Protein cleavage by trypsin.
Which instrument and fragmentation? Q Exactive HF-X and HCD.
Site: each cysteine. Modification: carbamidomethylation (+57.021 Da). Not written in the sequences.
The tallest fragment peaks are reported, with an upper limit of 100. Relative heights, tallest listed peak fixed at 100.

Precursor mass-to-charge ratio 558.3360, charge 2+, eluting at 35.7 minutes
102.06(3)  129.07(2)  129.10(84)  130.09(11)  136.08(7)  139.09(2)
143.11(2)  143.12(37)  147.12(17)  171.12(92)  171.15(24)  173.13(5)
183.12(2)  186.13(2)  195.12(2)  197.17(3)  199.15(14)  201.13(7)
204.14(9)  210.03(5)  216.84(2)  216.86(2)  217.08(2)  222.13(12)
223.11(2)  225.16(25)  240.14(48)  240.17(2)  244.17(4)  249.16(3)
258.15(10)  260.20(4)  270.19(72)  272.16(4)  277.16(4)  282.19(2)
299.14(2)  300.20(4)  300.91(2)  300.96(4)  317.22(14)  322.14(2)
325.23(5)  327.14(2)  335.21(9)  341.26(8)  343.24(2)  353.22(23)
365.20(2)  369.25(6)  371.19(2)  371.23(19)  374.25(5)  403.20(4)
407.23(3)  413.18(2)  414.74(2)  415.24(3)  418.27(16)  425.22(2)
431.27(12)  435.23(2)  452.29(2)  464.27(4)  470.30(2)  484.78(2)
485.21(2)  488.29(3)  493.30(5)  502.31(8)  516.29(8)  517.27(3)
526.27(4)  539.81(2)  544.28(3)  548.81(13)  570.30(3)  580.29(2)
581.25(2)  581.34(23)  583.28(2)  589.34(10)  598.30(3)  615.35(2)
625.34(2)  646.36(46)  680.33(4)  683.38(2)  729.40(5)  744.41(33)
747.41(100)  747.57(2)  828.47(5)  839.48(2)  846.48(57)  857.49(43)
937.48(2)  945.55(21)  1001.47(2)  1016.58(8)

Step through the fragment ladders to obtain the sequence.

The precursor is at m/z 558.3360, its charge is 2+, and its neutral mass is 1114.657 Da.

y ladder from the C-terminus, baseline water + proton = 19.018:
y1 147.12: +128.10 = K
y2 204.14: +57.02 = G
y3 317.22: +113.08 = L/I
y(n) 431.27: +114.05 = tentatively N, or G + G
y(n) 502.31: +71.04 = A
y(n) 589.34: +87.03 = S
y(n) 646.36: +57.02 = G
y(n) 747.41: +101.05 = T
y(n) 846.48: +99.07 = V
y(n) 945.55: +99.07 = V
y(n) 1016.58: +71.03 = A
What remains between the final y ion and the whole peptide (MH+)? 99.08 = V

b ions: N-terminus first, starting mass one proton (1.007):
b2 171.12: +170.11 = perhaps A + V, or G + L/I (order unknown)
b3 270.19: +99.07 = V
b4 369.25: +99.06 = V
b5 470.30: +101.05 = T

Reading, N- to C-terminus: VAVVTGSA{114.05}LGK (unresolved stretches are given as masses). Mass does not tell L from I, so L stands for either.

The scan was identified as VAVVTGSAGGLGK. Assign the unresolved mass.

114.05 = GG (calculated 114.043)
Whole peptide: calculated 1114.635 Da, measured 1114.657.

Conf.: 0.90
Ion assignments: y1+ = 147.12 | y2+ = 204.14 | y3+ = 317.22 | y5+ = 431.27 | y6+ = 502.31 | y7+ = 589.34 | y8+ = 646.36 | y9+ = 747.41 | y10+ = 846.48 | y11+ = 945.55 | y12+ = 1016.58 | b2+ = 171.12 | b3+ = 270.19 | b4+ = 369.25 | b5+ = 470.30 | y1-H2O+ = 129.10 | y1-NH3+ = 130.09 | y2-H2O+ = 186.13 | y3-NH3+ = 300.20 | y9-H2O+ = 729.40 | y10-H2O+ = 828.47 | y10-H2O++ = 414.74 | y11-H2O++ = 464.27 | b5-H2O+ = 452.29 | a2+ = 143.12 | a4+ = 341.26 | internal AG = 129.07 | internal VV-CO = 171.15 | internal VT-CO = 173.13 | internal VT-H2O = 183.12 | internal VV = 199.15 | internal VT = 201.13 | internal VTG-H2O = 240.14 | internal VTG = 258.15 | internal AVVT = 371.23